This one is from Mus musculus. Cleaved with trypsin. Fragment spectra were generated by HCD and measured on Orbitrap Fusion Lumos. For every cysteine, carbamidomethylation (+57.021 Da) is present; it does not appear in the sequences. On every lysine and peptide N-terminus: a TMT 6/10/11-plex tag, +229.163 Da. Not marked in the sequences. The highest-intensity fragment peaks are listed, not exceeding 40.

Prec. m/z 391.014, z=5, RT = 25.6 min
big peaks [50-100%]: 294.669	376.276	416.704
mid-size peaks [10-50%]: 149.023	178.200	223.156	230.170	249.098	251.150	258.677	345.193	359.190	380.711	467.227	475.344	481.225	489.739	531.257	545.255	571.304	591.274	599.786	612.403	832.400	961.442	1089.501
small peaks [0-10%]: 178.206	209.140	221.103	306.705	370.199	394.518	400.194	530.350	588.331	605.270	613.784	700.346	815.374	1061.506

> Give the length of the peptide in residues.
A total of 12 residues.

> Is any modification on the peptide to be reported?
No, there is none to report.

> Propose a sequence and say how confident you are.
RSDEDEQHLHVK (0.99)

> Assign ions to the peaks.
y1: 376.276
b5++: 416.704
b3++: 294.669
y2: 475.344
tag ion: 230.170
b7++: 545.255
b7: 1089.501
b6++: 481.225
y3: 612.403
internal HL-CO: 223.156
internal HL: 251.150
b5: 832.400
b3-NH3: 571.304
b4++: 359.190
b6: 961.442
y3++: 306.705
b8++: 613.784
a7: 1061.506
b8-NH3++: 605.270
b5-NH3: 815.374
b3: 588.331
b4-NH3: 700.346